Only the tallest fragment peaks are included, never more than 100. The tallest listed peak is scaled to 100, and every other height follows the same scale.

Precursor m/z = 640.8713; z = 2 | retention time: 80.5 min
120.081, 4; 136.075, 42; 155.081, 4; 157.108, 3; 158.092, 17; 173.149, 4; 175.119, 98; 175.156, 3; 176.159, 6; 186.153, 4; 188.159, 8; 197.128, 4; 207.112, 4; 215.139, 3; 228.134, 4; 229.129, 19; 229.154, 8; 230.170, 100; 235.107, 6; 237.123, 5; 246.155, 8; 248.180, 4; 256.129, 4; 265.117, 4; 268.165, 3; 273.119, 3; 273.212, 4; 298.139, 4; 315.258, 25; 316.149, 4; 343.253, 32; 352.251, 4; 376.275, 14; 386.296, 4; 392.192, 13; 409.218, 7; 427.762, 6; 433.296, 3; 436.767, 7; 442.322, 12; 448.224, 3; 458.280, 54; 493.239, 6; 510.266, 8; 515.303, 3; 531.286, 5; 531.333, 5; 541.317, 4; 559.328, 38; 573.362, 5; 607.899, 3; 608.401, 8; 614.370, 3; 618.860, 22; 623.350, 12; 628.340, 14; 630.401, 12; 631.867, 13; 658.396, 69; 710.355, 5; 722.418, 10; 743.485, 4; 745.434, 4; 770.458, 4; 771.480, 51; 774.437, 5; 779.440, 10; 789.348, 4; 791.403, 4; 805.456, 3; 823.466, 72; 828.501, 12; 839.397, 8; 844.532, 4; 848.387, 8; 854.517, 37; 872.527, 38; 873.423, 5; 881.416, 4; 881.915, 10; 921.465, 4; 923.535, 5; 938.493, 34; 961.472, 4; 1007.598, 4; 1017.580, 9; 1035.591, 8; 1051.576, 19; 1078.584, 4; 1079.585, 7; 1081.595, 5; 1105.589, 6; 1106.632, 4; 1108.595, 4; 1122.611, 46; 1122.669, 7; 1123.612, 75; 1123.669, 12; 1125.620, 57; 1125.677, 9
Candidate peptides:
1. (+229.16)-LDTVLTYAR, probability 0.99
Modified residues: a TMT 6/10/11-plex tag on the N-terminus
Chemical formula: C55[13C]4H98N13[15N]O17
Share of listed intensity explained: 63%
Bonds covered: 8 of 8
Fragment annotation:
immonium Y	136.075
y1-H2O	157.108
y1-NH3	158.092
y1	175.119
int. LT-H2O	197.128
int. YA-CO	207.112
int. LT	215.139
y2-NH3	229.129
tag ion	230.170
int. YA	235.107
int. TY-CO	237.123
y2	246.155
int. TY	265.117
int. DTV-H2O	298.139
a1	315.258
int. DTV	316.149
b1	343.253
y3-NH3	392.192
y3	409.218
b2	458.280
y4-NH3	493.239
y4	510.266
a3	531.333
b3-H2O	541.317
b3	559.328
y5	623.350
a4	630.401
parent-H2O^2	631.867
b4	658.396
y6	722.418
a5	743.485
b5	771.480
y7-H2O	805.456
y7	823.466
a6	844.532
b6-H2O	854.517
b6	872.527
y8-NH3	921.465
y8	938.493
a7	1007.598
b7-H2O	1017.580
b7	1035.591
b8	1106.632

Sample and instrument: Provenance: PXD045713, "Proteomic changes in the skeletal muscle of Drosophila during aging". organism=Drosophila melanogaster. Conditions of this sample: run type: fraction series; strain: w1118; material: thorax (skeletal muscle), male; mixed conditions: age 1 week and 8 weeks; fraction: 4. Proteins were proteolysed with trypsin. Which instrument and fragmentation? Orbitrap Fusion and HCD.